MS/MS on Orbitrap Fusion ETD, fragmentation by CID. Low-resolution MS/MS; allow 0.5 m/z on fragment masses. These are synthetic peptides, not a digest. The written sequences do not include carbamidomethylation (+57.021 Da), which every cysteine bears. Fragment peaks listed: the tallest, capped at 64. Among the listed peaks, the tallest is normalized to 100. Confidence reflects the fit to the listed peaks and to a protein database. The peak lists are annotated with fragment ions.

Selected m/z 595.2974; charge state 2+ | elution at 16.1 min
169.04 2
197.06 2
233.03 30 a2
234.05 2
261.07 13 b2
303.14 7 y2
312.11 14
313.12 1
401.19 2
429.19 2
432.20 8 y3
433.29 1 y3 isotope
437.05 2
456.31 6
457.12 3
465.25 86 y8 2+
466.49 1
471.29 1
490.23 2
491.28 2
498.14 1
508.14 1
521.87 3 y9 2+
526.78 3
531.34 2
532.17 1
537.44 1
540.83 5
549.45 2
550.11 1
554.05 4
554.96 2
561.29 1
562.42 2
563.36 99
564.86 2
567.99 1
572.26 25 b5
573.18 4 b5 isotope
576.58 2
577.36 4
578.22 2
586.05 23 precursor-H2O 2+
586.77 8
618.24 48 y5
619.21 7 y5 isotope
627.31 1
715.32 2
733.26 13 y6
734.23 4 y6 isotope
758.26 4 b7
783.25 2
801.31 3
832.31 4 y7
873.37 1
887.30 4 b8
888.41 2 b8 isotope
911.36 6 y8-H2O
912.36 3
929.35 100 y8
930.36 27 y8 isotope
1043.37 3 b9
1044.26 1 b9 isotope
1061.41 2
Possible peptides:
1. M(ox)LPVDGEERK, 99%
Modifications: oxidation on M1; Calculated monoisotopic mass: 1188.5809 Da; Mass error: -0.5 ppm; Intensity explained: 68%; Order not shown by the fragments: G6-E7